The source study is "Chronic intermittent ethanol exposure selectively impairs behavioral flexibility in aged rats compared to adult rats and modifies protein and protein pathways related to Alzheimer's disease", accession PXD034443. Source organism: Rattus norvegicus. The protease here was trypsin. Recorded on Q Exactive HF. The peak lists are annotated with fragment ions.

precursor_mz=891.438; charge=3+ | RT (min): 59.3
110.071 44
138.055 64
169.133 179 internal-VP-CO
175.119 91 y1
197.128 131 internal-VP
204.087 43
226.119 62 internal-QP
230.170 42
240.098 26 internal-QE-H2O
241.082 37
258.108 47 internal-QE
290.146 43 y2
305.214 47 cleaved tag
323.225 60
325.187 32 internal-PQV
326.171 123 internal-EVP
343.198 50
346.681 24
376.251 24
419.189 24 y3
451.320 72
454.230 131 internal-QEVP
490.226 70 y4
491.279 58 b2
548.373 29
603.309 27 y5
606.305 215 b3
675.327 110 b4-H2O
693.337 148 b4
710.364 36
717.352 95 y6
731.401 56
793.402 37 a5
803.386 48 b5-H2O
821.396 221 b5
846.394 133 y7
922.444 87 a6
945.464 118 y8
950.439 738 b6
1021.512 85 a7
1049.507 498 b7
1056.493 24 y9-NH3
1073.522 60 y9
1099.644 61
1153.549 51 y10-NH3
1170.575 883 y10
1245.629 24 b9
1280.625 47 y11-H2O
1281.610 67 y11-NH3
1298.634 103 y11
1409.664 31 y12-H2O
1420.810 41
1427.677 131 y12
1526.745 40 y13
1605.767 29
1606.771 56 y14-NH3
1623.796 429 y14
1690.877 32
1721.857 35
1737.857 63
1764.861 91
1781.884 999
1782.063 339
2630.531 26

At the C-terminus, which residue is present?
R = arginine.

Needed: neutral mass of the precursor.
Computed: 2671.292 Da. Method: (m/z − 1.00728) × 3.

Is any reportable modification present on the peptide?
Yes, the peptide is modified: a TMTpro tag on the N-terminus.

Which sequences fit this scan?
[TMTpro]-GEDSQEVPVEQPQVENIAEDR, probability 0.99